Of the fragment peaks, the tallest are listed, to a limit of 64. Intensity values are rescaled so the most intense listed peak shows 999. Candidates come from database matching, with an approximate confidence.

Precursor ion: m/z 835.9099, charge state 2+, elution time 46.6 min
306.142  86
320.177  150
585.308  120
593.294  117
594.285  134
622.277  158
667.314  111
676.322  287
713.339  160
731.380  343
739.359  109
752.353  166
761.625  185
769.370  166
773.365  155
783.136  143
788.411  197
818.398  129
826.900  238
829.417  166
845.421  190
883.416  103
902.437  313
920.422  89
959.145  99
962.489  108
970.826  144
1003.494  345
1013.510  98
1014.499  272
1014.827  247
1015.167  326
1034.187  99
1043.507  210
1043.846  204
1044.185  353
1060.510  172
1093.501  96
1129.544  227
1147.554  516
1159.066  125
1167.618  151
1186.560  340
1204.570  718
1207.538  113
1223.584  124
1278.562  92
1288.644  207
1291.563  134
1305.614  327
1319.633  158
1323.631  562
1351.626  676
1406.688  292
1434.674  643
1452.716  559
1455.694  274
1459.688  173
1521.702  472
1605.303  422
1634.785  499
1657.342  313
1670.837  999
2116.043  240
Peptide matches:
1. LVFHSFGGGTGSGFTSL, 99%
Formula: C77H111N19O23; Mass error: -2.9 ppm; Bonds covered: 10 of 16; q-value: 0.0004; Measured neutral mass: 1669.805 Da; Order not fixed by the main ion series: L1-F6, S16-L17
Fragment matches: int GFT (306.142) | y3 (320.177) | y6-H2O (593.294) | b14-H2O²⁺ (667.314) | b14²⁺ (676.322) | b6 (731.380) | y8 (769.370) | b7 (788.411) | precursor-H2O²⁺ (826.900) | b8 (845.421) | y10 (883.416) | b9 (902.437) | b10 (1003.494) | b11 (1060.510) | b12-H2O (1129.544) | b12 (1147.554) | b13-H2O (1186.560) | b13 (1204.570) | a14 (1323.631) | b14 (1351.626) | b15-H2O (1434.674) | b15 (1452.716) | b16-H2O (1521.702)

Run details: Sample origin: Homo sapiens. Sample conditions: material: pleural effusion cells; clinical group: epithelioid malignant pleural mesothelioma; extract: HLA class I peptides (W6/32 immunoprecipitation). Digestion enzyme: none used. Spectra were acquired on Bruker Daltonics timsTOF series.